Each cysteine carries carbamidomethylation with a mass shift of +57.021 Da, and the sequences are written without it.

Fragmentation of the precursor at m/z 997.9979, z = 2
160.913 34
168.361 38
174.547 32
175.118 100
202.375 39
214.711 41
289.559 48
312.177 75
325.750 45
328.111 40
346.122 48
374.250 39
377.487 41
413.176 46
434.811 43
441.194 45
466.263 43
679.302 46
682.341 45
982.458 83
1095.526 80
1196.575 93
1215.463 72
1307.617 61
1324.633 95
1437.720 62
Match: VLDETLQTLNSDYEAKR, 90%
PTMs: none | Chemical formula: C85H139N23O32 | Monoisotopic mass: 1993.9956 Da | Precursor mass error: -7.2 ppm | Explained intensity: 49% | Bond coverage: 7 of 16 | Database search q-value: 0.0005 | Protein: GH3 auxin-responsive promoter (Fjoh_1713, A5FJ81) | Neutral mass: 1993.981 Da | Residues whose order the peaks leave open: V1-T5, N10-E14, A15-K16
Ions assigned:
175.12: y_1
328.11: internal DET-18
346.12: internal DET
374.25: y_3
982.46: y_8
1095.53: y_9
1196.58: y_10
1307.62: y_11-17
1324.63: y_11
1437.72: y_12

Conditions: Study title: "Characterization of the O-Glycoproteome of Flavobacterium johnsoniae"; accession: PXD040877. Sample from Flavobacterium johnsoniae UW101. The sample: strain: UW101; material: soluble fraction; extract: SDS-PAGE gel bands, trypsin digest. The protease used was trypsin. Which instrument? Orbitrap Fusion Lumos.